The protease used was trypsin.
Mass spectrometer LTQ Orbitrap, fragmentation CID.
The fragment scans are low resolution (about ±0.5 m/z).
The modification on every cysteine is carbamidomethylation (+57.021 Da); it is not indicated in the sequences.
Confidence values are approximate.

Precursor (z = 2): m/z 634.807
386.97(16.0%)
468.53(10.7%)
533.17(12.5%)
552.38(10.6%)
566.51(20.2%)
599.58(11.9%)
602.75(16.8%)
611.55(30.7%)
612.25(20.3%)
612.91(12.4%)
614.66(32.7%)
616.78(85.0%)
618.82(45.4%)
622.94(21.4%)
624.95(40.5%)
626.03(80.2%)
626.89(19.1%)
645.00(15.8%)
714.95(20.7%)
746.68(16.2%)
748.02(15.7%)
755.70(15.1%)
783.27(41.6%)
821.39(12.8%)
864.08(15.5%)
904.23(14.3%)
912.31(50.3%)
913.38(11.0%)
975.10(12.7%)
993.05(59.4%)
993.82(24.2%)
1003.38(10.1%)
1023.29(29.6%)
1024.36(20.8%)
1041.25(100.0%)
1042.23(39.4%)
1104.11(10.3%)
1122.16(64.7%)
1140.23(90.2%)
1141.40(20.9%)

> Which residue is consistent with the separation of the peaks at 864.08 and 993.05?
Here the gap is 128.97, a match for glutamate (E) with its residue mass of 129.04.

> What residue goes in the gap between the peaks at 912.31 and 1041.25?
The residue matching the gap of 128.94 is glutamate (E), residue mass 129.04.

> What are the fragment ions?
533.17,y4
783.27,y6 +SY
912.31,y7 +E
1041.25,y8 +E
1140.23,y9 +V
864.08,b7
993.05,b8 +E
1122.16,b9 +E
386.97,y3-H2O
1023.29,y8-H2O
626.03,precursor-H2O++
913.38,y7 iso1
1024.36,y8-H2O iso1
1042.23,y8 iso1
1141.40,y9 iso1

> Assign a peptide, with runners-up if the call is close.
KVEESYQEEK
Certainty: 99%
Not ruled out: none

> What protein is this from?
Septation ring formation regulator EzrA (ezrA, A0A2T5IR57), residues 558 to 567.

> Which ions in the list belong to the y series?
y4, y6, y7, y8 and y9.